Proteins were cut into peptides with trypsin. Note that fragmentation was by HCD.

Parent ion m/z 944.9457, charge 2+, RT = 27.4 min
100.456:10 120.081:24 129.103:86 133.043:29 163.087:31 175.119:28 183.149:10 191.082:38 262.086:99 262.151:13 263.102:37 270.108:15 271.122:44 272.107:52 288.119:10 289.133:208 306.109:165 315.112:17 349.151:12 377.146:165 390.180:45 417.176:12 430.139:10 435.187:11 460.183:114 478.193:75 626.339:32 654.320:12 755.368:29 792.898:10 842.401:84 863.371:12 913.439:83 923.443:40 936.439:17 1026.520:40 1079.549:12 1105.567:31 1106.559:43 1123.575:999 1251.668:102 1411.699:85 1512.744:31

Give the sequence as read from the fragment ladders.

The precursor has m/z 944.9457 and charge 2+, which gives a neutral mass of 1887.877 Da.

The y ions, taken from the C-terminus, build up from water plus a proton (19.018):
y1 175.119: +156.101 = R
y2 262.151: +87.032 = S
y? 654.320: +392.169 = an open gap
y? 755.368: +101.048 = T
y? 842.401: +87.033 = S
y? 913.439: +71.038 = A
y? 1026.520: +113.081 = L/I
y? 1123.575: +97.055 = P
y? 1251.668: +128.093 = K
y? 1411.699: +160.031 = C(+57.02)
y? 1512.744: +101.045 = T
From: last y ion; to: whole peptide (MH+); difference: 376.14 = an open gap

For the b series, read from the N-terminus and start from a proton (1.007):
b1 191.082: +190.075 = F with the terminal +43.01
b2 306.109: +115.027 = D
b3 377.146: +71.037 = A
b4 478.193: +101.047 = T
b? 863.371: +385.178 = an open gap

What the steps support is (+43.01)-FDATC(+57.02)KPLAST[392.169 Da]SR; they leave the rest open. Any L could be I.

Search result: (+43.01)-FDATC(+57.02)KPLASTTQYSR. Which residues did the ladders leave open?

TQY weighs 392.170, for the gap of 392.169.
Peptide mass: 1887.879 Da (calculated).

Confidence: fairly high, 90%
Assignments:
120.081 → immonium F
133.043 → immonium C(cam)
163.087 → a1+
175.119 → y1+
191.082 → b1+
262.086 → int TC(+57.02)
262.151 → y2+
270.108 → int DAT-H2O
288.119 → int DAT
289.133 → int C(+57.02)K
306.109 → b2+
349.151 → a3+
377.146 → b3+
390.180 → int TC(+57.02)K
460.183 → b4-H2O+
478.193 → b4+
626.339 → y11++
654.320 → y5+
755.368 → y6+
842.401 → y7+
863.371 → b7+
913.439 → y8+
936.439 → precursor-NH3++
1026.520 → y9+
1105.567 → y10-H2O+
1123.575 → y10+
1251.668 → y11+
1411.699 → y12+
1512.744 → y13+